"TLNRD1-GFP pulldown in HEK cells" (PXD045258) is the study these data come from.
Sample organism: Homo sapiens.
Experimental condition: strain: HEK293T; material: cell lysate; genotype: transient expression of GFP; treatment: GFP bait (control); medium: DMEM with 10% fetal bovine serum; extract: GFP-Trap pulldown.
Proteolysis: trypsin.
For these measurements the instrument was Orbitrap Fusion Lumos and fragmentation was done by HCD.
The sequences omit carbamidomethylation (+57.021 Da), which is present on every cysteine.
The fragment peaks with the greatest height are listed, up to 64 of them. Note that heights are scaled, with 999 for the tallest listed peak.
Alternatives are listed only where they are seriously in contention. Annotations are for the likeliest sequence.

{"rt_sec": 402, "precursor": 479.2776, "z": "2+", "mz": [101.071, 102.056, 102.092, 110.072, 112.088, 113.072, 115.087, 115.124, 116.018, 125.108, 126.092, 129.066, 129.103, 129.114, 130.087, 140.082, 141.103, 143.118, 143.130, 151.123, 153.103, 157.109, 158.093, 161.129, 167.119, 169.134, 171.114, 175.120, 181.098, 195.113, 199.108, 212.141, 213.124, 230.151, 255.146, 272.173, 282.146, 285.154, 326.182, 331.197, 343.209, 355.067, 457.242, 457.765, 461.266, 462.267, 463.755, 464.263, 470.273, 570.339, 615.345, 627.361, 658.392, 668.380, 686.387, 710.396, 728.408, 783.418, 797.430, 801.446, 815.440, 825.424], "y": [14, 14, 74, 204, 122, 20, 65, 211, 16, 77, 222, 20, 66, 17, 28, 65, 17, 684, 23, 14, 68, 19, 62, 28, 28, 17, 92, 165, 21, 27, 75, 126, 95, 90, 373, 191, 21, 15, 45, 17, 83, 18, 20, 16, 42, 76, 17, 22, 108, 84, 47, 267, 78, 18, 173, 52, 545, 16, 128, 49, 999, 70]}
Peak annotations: 112.09 immonium R-NH3; 129.11 immonium R; 157.11 y1-H2O; 158.09 y1-NH3; 175.12 y1; 212.14 b2-H2O; 213.12 b2-NH3; 230.15 b2; 255.15 y2-NH3; 272.17 y2; 326.18 y3-NH3; 343.21 y3; 457.24 internal-R[+0.9840]LDA; 470.27 parent-H2O++; 615.35 b5; 658.39 a6; 668.38 b6-H2O; 686.39 b6; 710.40 y6-H2O; 728.41 y6
Leading candidate: KTR[+0.9840]LDAPR
Chance of being right: 0.90
Modifications: citrullination on R3; Protein: RNA demethylase ALKBH5 (ALKBH5, Q6P6C2); Position in protein: 284-291; Taxon: Homo sapiens; Observed mass: 956.541 Da